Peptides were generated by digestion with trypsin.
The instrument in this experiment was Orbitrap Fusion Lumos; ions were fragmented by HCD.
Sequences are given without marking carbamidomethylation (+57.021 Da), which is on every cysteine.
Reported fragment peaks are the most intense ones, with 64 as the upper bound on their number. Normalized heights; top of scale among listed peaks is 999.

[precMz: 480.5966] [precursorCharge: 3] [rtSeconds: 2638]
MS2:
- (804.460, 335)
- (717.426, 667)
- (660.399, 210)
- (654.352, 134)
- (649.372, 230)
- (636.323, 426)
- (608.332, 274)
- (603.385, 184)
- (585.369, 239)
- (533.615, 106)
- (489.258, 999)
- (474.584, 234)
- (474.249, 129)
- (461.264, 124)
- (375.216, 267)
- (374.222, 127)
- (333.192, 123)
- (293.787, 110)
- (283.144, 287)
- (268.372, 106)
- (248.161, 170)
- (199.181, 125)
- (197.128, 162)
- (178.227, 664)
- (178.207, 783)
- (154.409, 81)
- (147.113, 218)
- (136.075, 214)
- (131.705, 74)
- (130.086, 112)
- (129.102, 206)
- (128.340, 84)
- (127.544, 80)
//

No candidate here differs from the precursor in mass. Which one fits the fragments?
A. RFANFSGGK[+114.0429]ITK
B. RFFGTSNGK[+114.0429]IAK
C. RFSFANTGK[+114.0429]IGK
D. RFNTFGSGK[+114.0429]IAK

RFANFSGGK[+114.0429]ITK, listed as A. Count of matched b and y ions: 9 for A, 1 for B, 2 for C and 3 for D.

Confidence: 0.99
What each peak is:
489.258: b4
717.426: y6
636.323: b5
804.460: y7
608.332: a5
375.216: b3
585.369: y4-H2O
147.113: y1
660.399: y5
129.102: y1-H2O
603.385: y4
248.161: y2
461.264: a4
130.086: y1-NH3